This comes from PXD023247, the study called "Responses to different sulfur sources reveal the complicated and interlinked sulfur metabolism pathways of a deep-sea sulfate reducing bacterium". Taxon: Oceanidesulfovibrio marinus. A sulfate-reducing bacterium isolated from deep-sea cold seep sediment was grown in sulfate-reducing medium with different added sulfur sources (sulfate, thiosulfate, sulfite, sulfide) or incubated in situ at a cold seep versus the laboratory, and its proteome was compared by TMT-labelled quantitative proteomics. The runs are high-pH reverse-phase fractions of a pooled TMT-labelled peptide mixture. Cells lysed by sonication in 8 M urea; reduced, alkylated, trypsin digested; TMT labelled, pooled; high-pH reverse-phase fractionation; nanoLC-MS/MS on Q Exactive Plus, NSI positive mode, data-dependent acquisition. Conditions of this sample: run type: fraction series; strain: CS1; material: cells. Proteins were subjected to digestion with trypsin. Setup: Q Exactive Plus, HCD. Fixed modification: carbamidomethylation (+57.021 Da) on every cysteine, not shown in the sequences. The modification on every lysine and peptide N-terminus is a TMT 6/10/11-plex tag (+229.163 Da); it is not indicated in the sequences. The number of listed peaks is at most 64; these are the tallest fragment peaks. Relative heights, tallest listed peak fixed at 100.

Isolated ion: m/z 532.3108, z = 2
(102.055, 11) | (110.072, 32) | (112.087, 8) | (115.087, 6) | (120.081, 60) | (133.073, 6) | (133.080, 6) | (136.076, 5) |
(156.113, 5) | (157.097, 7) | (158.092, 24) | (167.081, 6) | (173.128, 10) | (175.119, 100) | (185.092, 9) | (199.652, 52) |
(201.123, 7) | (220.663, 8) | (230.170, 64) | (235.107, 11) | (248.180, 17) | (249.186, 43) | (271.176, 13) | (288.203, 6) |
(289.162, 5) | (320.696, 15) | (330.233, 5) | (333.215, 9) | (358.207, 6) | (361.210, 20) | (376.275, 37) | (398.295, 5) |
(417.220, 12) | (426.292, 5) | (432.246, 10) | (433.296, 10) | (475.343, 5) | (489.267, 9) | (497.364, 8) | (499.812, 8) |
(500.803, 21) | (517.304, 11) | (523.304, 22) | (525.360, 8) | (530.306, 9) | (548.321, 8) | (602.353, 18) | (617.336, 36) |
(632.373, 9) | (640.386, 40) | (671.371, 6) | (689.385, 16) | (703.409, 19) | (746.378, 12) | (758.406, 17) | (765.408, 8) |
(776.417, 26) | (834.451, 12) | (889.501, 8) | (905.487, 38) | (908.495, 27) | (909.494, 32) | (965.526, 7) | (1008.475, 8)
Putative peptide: MAGLSSLR (prob. 99%)
Modifications: only the fixed ones | Calculated mass: 1062.6059 Da | Error: +1.1 ppm | Protein's organism: Oceanidesulfovibrio marinus | Measured neutral mass: 1062.607 Da | Cleavage: one end was not made by the enzyme
Assignments:
(102.055, 11) unassigned | (110.072, 32) unassigned | (112.087, 8) R-NH3 immonium | (115.087, 6) unassigned | (120.081, 60) unassigned | (133.073, 6) unassigned | (133.080, 6) unassigned | (136.076, 5) unassigned |
(156.113, 5) unassigned | (157.097, 7) unassigned | (158.092, 24) y1-NH3 | (167.081, 6) unassigned | (173.128, 10) unassigned | (175.119, 100) y1 | (185.092, 9) unassigned | (199.652, 52) unassigned |
(201.123, 7) unassigned | (220.663, 8) unassigned | (230.170, 64) tag ion | (235.107, 11) unassigned | (248.180, 17) unassigned | (249.186, 43) unassigned | (271.176, 13) y2-NH3 | (288.203, 6) y2 |
(289.162, 5) unassigned | (320.696, 15) unassigned | (330.233, 5) unassigned | (333.215, 9) a1 | (358.207, 6) y3-NH3 | (361.210, 20) b1 | (376.275, 37) unassigned | (398.295, 5) unassigned |
(417.220, 12) unassigned | (426.292, 5) unassigned | (432.246, 10) b2 | (433.296, 10) unassigned | (475.343, 5) unassigned | (489.267, 9) b3 | (497.364, 8) unassigned | (499.812, 8) unassigned |
(500.803, 21) unassigned | (517.304, 11) unassigned | (523.304, 22) precursor-H2O++ | (525.360, 8) unassigned | (530.306, 9) unassigned | (548.321, 8) unassigned | (602.353, 18) b4 | (617.336, 36) unassigned |
(632.373, 9) y6 | (640.386, 40) unassigned | (671.371, 6) b5-H2O | (689.385, 16) b5 | (703.409, 19) y7 | (746.378, 12) unassigned | (758.406, 17) b6-H2O | (765.408, 8) unassigned |
(776.417, 26) b6 | (834.451, 12) unassigned | (889.501, 8) b7 | (905.487, 38) unassigned | (908.495, 27) unassigned | (909.494, 32) unassigned | (965.526, 7) unassigned | (1008.475, 8) unassigned